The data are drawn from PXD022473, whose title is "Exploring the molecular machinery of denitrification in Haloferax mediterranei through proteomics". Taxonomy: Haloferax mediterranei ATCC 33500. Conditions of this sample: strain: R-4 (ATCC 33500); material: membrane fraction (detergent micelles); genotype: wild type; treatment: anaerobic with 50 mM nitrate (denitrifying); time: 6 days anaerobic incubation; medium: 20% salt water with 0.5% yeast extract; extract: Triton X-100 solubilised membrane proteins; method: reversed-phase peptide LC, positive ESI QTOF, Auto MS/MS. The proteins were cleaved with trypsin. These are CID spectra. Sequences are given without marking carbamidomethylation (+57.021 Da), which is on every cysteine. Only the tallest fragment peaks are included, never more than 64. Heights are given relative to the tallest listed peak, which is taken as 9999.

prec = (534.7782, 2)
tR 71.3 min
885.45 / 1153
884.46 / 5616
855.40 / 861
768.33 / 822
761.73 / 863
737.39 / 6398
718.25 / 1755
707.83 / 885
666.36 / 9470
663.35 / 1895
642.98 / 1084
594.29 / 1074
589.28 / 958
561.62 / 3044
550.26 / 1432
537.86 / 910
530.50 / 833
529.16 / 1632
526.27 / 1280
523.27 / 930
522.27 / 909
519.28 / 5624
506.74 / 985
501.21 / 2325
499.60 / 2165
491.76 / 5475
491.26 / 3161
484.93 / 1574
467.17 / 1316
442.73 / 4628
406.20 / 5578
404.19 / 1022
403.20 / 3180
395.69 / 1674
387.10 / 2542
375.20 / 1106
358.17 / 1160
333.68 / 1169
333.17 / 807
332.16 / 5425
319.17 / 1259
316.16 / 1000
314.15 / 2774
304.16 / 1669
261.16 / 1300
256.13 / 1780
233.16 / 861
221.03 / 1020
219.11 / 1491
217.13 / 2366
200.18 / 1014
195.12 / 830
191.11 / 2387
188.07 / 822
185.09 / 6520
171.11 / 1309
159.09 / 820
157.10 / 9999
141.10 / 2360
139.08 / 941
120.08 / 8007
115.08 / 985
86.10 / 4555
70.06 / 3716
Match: SPFAFLSGSR
Reliability: 99%
Modifications: none; Elemental formula: C49H73N13O14; Share of listed intensity explained: 65%; Observed mass: 1067.542 Da
Ion assignments:
mz,ion
319.17,y3
406.20,y4
519.28,y5
666.36,y6
333.68,y6++
737.39,y7
884.46,y8
442.73,y8++
491.26,y9++
185.09,b2
332.16,b3
403.20,b4
550.26,b5
663.35,b6
314.15,b3-H2O
157.10,a2
304.16,a3
375.20,a4
522.27,a5
526.27,parent-NH3++
219.11,internal FA
233.16,internal FL-CO
261.16,internal FL
316.16,internal PFA
70.06,immonium P
86.10,immonium L/I
120.08,immonium F